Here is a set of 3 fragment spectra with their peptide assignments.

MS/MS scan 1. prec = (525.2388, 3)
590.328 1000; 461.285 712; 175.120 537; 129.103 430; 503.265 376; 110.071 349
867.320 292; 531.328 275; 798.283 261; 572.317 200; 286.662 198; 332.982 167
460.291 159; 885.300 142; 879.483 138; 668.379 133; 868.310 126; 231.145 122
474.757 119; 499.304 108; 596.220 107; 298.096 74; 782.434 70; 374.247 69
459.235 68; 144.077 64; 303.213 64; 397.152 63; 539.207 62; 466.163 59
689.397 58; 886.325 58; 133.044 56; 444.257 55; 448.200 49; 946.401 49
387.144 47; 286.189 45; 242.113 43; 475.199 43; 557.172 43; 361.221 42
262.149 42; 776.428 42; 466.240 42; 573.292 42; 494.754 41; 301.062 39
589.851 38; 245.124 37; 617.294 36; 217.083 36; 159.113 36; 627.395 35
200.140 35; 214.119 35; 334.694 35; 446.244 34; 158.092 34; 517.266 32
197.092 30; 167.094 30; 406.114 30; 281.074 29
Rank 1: [+27.9949]-NVC[+57.0215]HGSDSVESAKR
Conf.: 90%
Formula: C61H100N22O25S
Cleavages seen: 10 of 13
Ion assignments: y1+ 175.120, y2+ 303.213, y3+ 374.247, y4+ 461.285, y4++ 231.145, y5+ 590.328, y6+ 689.397, y7+ 776.428, b2+ 242.113, b4+ 539.207, b5+ 596.220, b7+ 798.283, b8+ 885.300, y1-NH3+ 158.092, y2-NH3+ 286.189, y4-NH3+ 444.257, y5-H2O+ 572.317, y5-NH3+ 573.292, y5-H2O++ 286.662, b8-H2O+ 867.320, a2+ 214.119, int AK 200.140, int ES 217.083, int C[+57.0215]H 298.096, immonium H 110.071, immonium C(cam) 133.044

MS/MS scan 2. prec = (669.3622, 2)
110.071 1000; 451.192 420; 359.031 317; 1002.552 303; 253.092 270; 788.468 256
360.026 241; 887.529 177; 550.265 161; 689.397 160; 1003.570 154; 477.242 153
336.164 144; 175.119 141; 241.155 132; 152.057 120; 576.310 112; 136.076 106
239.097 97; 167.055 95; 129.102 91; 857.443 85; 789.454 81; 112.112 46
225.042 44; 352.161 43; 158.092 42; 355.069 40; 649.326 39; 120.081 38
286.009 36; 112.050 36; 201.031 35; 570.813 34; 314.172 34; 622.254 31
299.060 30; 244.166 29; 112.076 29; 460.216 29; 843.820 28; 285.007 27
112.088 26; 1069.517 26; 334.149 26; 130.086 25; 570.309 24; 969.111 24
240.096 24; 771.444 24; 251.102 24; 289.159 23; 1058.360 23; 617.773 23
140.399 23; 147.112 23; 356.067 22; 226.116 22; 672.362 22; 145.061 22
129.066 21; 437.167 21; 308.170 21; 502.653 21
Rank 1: [+27.9949]-AVHDVVLVGGSTR
Conf.: 90%
Formula: C57H96N18O19
Cleavages seen: 8 of 12
Ion assignments: y1+ 175.119, y5+ 477.242, y6+ 576.310, y7+ 689.397, y8+ 788.468, y9+ 887.529, y10+ 1002.552, y11++ 570.309, b3+ 336.164, b4+ 451.192, b5+ 550.265, b6+ 649.326, y1-NH3+ 158.092, y5-NH3+ 460.216, y7-NH3+ 672.362, y8-NH3+ 771.444, a3+ 308.170, int GS 145.061, int HD 253.092, int DVV 314.172, int VHD 352.161, immonium H 110.071, immonium R-NH3 112.088, y11++ 13C 570.813

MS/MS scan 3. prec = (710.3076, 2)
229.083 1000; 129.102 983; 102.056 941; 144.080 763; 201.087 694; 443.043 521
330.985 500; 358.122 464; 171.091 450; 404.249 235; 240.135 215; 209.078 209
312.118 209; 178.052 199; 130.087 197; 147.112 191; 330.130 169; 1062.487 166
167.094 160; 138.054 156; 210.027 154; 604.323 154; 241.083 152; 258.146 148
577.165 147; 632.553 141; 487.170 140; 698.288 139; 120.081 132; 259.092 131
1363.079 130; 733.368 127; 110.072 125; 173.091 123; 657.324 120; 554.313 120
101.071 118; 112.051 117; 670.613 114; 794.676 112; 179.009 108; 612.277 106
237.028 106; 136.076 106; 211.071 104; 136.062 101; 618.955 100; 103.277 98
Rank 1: [+27.9949]-EAEEAEEAEKEK
Conf.: 85%
Lower-ranked matches: something else, probability 15%
Formula: C57H90N14O28
Cleavages seen: 7 of 11
Ion assignments: y1+ 147.112, y3+ 404.249, y5+ 604.323, y6+ 733.368, y9+ 1062.487, b2+ 229.083, b3+ 358.122, b4+ 487.170, y1-H2O+ 129.102, y1-NH3+ 130.087, y2-H2O+ 258.146, b2-H2O+ 211.071, a2+ 201.087, a3+ 330.130, immonium E 102.056

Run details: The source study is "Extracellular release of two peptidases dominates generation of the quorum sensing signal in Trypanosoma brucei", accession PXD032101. Origin (species): Trypanosoma brucei. Conditions of this sample: material: culture supernatant (released proteins); medium: Creek's Minimal Medium without serum; time: stumpy form; extract: acetone-precipitated protein, in-gel trypsin digest. Proteolysis was carried out with trypsin. Tandem mass spectra were obtained on Q Exactive.